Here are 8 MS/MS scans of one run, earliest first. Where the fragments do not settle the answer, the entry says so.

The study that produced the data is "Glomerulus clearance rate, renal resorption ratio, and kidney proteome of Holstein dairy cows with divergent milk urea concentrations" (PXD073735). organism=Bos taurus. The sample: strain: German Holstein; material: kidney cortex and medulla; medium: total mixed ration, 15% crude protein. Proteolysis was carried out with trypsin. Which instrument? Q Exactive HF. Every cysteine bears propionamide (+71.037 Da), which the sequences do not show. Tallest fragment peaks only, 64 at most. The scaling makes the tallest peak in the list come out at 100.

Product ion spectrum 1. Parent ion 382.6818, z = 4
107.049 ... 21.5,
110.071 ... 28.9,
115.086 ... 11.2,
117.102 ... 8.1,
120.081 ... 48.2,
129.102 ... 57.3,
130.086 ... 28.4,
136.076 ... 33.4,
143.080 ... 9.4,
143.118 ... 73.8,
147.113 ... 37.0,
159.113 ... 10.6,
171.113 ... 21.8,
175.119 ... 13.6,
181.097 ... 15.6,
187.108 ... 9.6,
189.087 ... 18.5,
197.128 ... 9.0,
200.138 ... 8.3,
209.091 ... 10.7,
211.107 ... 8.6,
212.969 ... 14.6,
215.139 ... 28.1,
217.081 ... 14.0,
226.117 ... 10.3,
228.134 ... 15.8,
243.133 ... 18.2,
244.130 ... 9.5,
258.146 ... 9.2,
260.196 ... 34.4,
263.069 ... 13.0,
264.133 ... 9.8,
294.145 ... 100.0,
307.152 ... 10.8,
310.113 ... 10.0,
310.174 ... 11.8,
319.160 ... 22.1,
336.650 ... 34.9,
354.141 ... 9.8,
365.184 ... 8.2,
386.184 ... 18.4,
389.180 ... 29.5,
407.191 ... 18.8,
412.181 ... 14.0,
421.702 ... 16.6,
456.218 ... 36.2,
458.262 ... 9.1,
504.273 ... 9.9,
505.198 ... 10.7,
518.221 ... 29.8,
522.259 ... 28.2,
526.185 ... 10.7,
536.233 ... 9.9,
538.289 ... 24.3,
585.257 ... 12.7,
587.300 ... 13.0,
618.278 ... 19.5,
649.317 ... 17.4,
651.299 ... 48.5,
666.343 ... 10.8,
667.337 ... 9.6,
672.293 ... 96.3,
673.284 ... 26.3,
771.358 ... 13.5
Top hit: none found

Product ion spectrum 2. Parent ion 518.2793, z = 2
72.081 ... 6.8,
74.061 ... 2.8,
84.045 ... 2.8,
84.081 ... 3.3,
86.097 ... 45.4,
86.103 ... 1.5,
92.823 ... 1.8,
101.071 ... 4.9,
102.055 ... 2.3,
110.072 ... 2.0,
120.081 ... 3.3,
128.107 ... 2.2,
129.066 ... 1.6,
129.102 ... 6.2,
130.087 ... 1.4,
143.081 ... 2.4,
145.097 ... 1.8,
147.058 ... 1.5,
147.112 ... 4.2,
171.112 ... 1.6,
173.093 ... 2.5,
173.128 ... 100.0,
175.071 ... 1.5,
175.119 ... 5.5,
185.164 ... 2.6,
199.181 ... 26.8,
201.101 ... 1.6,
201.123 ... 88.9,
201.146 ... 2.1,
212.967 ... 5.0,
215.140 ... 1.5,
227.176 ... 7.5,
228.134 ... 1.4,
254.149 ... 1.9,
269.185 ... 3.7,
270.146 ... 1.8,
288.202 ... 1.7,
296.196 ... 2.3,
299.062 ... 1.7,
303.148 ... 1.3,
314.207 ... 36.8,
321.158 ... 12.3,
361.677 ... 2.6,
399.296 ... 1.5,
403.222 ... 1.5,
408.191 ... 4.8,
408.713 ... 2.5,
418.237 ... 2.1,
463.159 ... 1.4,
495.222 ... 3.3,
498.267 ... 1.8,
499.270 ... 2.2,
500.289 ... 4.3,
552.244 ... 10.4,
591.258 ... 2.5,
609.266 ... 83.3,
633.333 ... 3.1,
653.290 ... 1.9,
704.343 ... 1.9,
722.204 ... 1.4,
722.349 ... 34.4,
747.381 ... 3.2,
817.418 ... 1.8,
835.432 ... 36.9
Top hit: TVLIGGSSCK
Probability correct: 99%
PTMs: only the fixed ones | Molecular formula: C43H78N12O15S | Monoisotopic mass: 1034.5430 Da
Fragment ions:
- a2, 173.128
- b2, 201.123
- y6, 609.266
- Imm-L/I, 86.097
- y8, 835.432
- b3, 314.207
- y7, 722.349
- internal LI-CO, 199.181
- y2, 321.158
- y5, 552.244
- internal LI, 227.176
- Imm-V, 72.081
- y1-H2O, 129.102
- y3, 408.191
- y1, 147.112
- y4, 495.222
- Imm-K-NH3, 84.081
- a1, 74.061
- y7²⁺, 361.677
- y6-H2O, 591.258
- b3-H2O, 296.196
- y7-H2O, 704.343
- y8-H2O, 817.418
- internal IG, 171.112
- internal SS, 175.071
- internal IGG, 228.134
- y1-NH3, 130.087
- y2-H2O, 303.148

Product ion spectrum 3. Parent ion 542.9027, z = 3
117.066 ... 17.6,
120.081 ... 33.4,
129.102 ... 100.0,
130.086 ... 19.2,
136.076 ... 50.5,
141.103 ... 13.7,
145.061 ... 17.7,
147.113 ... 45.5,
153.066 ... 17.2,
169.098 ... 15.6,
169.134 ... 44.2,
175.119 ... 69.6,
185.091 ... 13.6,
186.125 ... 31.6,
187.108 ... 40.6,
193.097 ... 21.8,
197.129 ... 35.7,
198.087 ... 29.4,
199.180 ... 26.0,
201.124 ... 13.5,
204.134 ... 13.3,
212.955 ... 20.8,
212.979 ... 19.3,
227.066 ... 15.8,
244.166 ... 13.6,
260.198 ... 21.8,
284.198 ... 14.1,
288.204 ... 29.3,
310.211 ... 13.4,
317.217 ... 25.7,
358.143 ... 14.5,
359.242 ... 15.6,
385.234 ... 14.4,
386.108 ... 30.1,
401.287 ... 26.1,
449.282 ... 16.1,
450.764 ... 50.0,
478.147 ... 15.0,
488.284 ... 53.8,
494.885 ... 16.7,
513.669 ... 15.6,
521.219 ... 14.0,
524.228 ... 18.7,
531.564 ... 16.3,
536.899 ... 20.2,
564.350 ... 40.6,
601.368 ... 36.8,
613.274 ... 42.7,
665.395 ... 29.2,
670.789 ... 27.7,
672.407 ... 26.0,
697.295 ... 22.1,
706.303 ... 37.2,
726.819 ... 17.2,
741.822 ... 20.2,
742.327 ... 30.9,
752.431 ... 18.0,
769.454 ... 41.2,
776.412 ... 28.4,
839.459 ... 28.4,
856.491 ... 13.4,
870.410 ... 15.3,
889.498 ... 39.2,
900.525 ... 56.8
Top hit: GSAADSEDSPAIEAIR with a calcium ion in place of two protons (+37.947 Da) (unlocalised)
Probability correct: 90%
Organism: Bos taurus
Fragment ions:
- y1, 175.119
- y4, 488.284
- y11²⁺, 613.274
- y7, 769.454
- y13²⁺, 706.303
- y5, 601.368
- y14²⁺ 13C, 742.327
- b3-H2O, 198.087
- y2, 288.204
- y8-NH3, 839.459
- y12²⁺, 670.789
- y6, 672.407
- y13-H2O²⁺, 697.295
- prec-H2O³⁺, 536.899
- y14²⁺, 741.822
- y7-NH3, 752.431
- b2, 145.061
- a2, 117.066
- y14³⁺, 494.885
- y3, 359.242
- y7²⁺, 385.234
- y8, 856.491

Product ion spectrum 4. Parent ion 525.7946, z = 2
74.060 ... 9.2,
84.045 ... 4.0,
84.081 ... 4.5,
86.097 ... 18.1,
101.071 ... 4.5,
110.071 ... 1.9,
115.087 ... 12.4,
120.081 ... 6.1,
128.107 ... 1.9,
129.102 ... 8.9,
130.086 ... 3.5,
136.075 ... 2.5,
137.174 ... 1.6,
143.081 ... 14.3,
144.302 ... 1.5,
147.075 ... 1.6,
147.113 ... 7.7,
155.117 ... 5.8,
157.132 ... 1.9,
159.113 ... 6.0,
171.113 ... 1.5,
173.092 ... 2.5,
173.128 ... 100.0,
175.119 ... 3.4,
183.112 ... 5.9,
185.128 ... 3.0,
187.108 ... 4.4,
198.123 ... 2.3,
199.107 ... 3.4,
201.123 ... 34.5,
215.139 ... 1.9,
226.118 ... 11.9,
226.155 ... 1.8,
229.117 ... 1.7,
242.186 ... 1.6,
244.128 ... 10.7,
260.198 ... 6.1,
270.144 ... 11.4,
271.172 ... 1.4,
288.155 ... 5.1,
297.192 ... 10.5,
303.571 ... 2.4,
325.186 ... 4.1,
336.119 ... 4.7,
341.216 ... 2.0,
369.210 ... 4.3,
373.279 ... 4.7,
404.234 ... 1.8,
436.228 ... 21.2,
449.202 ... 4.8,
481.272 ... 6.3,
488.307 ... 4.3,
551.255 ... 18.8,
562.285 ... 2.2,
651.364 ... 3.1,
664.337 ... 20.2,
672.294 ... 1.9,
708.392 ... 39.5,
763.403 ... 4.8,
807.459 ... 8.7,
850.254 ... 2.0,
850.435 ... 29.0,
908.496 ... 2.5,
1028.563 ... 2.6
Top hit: AATVGYN(deam)ILK
Probability correct: 99%
PTMs: deamidation on N7 | Molecular formula: C48H79N11O15 | Monoisotopic mass: 1049.5757 Da | Organism: Bos taurus
Fragment ions:
- y6, 708.392
- Imm-L/I, 86.097
- b2, 143.081
- a2, 115.087
- b3-H2O, 226.118
- b3, 244.128
- Imm-T, 74.060
- y1-H2O, 129.102
- y7, 807.459
- y1, 147.113
- y9-H2O²⁺, 481.272
- y2, 260.198
- internal GYN(deam)I, 449.202
- y3, 373.279
- internal GYN(deam), 336.119
- Imm-K-NH3, 84.081
- y4, 488.307
- b4-H2O, 325.186
- y1-NH3, 130.086
- y5, 651.364
- Imm-Y, 136.075
- y8, 908.496
- y7²⁺, 404.234
- y2-H2O, 242.186

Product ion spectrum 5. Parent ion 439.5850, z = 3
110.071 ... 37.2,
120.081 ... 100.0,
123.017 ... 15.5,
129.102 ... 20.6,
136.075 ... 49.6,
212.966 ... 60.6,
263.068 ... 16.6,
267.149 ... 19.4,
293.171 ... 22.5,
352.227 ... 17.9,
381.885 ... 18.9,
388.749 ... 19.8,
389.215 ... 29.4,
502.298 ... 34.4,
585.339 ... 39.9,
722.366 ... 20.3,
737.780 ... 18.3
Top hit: KKALEEDLNQK as its M+1 isotope
Probability correct: 55%
Fragment ions:
- y4, 502.298
- y3, 389.215
- b2²⁺, 129.102

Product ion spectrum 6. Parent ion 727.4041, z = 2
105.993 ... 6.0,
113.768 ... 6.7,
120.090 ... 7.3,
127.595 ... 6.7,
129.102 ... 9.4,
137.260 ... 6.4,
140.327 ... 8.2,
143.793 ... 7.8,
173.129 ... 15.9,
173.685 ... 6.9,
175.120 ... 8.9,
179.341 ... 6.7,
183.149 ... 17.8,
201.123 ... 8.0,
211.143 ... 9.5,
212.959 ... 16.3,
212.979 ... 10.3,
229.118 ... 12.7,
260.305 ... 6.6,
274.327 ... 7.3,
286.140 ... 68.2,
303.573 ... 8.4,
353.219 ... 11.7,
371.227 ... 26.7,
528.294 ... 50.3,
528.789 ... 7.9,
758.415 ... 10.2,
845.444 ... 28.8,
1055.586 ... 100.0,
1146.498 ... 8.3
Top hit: IDGLPLSGQEGVLR
Probability correct: 90%
PTMs: none | Molecular formula: C63H108N18O21 | Monoisotopic mass: 1452.7936 Da | Organism: Bos taurus
Fragment ions:
- y10, 1055.586
- b3, 286.140
- y10²⁺, 528.294
- y8, 845.444
- internal LP-CO, 183.149
- b2, 229.118
- y7, 758.415
- internal LP, 211.143
- y1, 175.120
- a2, 201.123

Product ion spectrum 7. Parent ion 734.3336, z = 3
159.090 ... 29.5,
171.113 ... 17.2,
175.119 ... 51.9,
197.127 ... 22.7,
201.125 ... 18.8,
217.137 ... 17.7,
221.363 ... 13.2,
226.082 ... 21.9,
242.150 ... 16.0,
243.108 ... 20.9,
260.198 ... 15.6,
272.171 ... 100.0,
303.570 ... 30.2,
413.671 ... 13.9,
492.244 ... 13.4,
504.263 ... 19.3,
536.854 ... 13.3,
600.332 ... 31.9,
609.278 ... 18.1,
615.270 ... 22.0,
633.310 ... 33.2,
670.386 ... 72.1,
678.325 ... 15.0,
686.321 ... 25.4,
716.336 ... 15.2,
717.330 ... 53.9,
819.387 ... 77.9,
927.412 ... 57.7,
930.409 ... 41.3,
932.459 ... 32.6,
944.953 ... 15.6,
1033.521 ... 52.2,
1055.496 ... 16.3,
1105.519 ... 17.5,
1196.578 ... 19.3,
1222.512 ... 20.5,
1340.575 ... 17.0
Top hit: NQTGDVACGSYTLWEEDLK as its M+1 isotope
Probability correct: 99%
PTMs: only the fixed ones | Molecular formula: C94H142N24O35S | Monoisotopic mass: 2198.9790 Da | Organism: Bos taurus
Fragment ions:
- y6, 819.387
- y8, 1033.521
- y5, 633.310
- y7, 932.459
- Imm-W, 159.090
- b7, 686.321
- b6, 615.270
- b2-NH3, 226.082
- b2, 243.108
- y9, 1196.578
- y4, 504.263
- y2, 260.198

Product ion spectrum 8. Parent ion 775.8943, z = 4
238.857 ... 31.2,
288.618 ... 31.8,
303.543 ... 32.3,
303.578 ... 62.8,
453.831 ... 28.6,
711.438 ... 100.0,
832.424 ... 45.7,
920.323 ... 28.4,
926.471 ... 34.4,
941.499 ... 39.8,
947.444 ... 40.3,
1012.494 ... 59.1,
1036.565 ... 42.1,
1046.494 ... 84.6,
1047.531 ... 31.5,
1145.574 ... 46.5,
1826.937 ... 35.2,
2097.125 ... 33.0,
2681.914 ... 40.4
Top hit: KQVEGAAQEAVTSAGTAVQQVVDQATEAGQK as its M+1 isotope
Probability correct: 60%
Fragment ions:
- y10, 1046.494
- b10, 1012.494
- y11, 1145.574
- y8, 832.424
- y9, 947.444
- b19, 1826.937